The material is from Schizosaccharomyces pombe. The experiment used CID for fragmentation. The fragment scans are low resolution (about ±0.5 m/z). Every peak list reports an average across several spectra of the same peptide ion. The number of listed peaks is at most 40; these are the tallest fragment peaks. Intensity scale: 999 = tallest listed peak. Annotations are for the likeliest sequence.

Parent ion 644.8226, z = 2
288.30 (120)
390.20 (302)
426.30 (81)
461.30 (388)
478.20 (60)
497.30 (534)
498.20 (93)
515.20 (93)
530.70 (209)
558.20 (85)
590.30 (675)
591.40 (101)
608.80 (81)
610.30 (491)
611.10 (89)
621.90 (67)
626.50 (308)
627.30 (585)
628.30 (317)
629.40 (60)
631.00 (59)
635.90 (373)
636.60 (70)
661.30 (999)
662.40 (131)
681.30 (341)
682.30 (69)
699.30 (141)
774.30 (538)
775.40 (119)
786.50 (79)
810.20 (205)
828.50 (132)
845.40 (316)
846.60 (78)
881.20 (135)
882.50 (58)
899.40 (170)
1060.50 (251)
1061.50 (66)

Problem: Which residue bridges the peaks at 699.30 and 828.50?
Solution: They sit 129.20 apart, and that matches glutamate (E) (residue mass 129.04).

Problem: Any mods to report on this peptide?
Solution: No modification to report.

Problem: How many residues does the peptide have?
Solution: 12 residues long.

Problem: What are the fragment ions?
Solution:
m/z 390.20: y3
m/z 426.30: b4-H2O
m/z 461.30: y4
m/z 478.20: y9-H2O 2+
m/z 497.30: b5-H2O
m/z 515.20: b5
m/z 530.70: y10 2+
m/z 590.30: y5
m/z 591.40: y5 iso1
m/z 610.30: b6-H2O
m/z 635.90: precursor-H2O 2+
m/z 661.30: y6
m/z 662.40: y6 iso1
m/z 681.30: b7-H2O
m/z 699.30: b7
m/z 774.30: y7
m/z 775.40: y7 iso1
m/z 828.50: b8
m/z 845.40: y8
m/z 846.60: y8 iso1
m/z 882.50: b9-NH3
m/z 899.40: b9
m/z 1060.50: y10
m/z 1061.50: y10 iso1

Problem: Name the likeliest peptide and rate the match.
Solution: EVSQALAEANEK
Match confidence: 99%

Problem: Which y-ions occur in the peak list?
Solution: y3, y4, y5, y6, y7, y8 and y10.

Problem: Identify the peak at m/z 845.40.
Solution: Assignment for m/z 845.40: y8, i.e. the last 8 residues (ALAEANEK), charge 1+.